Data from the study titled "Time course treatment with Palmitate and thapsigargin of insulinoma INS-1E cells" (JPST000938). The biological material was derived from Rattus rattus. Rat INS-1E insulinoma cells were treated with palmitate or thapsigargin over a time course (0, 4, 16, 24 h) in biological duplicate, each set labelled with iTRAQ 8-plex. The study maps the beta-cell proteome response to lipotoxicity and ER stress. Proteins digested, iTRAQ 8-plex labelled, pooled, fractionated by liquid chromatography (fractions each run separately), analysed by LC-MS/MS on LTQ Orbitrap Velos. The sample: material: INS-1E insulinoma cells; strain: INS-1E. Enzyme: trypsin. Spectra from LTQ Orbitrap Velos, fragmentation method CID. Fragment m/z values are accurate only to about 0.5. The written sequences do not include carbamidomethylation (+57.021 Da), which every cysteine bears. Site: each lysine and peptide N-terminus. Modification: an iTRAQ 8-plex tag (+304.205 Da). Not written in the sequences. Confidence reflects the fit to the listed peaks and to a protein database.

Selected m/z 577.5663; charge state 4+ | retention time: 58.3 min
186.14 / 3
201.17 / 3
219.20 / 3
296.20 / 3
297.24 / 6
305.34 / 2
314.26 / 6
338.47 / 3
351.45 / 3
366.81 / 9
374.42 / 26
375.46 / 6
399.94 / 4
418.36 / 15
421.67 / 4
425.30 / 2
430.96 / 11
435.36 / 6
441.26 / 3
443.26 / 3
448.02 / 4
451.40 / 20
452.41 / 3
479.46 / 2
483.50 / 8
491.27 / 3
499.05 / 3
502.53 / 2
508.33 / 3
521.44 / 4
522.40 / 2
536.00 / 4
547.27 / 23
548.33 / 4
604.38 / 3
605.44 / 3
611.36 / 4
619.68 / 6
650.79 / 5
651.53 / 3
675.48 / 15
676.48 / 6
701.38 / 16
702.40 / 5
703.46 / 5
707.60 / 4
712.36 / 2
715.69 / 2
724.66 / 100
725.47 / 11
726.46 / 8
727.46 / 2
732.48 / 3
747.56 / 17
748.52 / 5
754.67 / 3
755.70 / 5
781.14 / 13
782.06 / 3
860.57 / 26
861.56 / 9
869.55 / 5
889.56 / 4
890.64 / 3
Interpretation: LEQGQPIDDLM(ox)PAQK
Est. probability: 99%
PTMs: oxidation on M11
Intensity explained: 61%
Backbone bonds with an ion: 7 of 14
Source protein: Creatine kinase B-type (Ckb, P07335)
Location: 367-381
Stretches of unproven order: P6-M11, P12-Q14
What each peak is:
* 451.40 = y1
* 747.56 = y4
* 374.42 = y4²⁺
* 724.66 = y10²⁺
* 418.36 = b1
* 547.27 = b2
* 675.48 = b3
* 732.48 = b4
* 366.81 = b4²⁺
* 860.57 = b5
* 430.96 = b5²⁺
* 781.14 = b11²⁺
* 452.41 = y1 13C
* 548.33 = b2 13C
* 676.48 = b3 13C
* 748.52 = y4 13C
* 861.56 = b5 13C